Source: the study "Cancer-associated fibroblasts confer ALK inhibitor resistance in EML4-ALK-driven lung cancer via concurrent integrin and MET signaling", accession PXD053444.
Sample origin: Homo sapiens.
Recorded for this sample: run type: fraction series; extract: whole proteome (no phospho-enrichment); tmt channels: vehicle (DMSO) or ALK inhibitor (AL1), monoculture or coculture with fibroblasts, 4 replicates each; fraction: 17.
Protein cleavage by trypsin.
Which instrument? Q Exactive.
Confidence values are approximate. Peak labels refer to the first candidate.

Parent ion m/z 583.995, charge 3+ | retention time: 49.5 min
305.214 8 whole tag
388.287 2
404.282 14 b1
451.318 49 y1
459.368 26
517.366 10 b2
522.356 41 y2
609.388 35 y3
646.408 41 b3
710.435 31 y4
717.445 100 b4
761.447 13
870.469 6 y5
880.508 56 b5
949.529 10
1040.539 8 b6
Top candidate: [+304.2071]-VIEAYC[+57.0215]TSAK[+304.2071] - almost certain, 99%
Chemical formula: C65[13C]14H130N14[15N]4O23S | From protein: Rho guanine nucleotide exchange factor 7 (ARHGEF7, Q14155) | Organism: Homo sapiens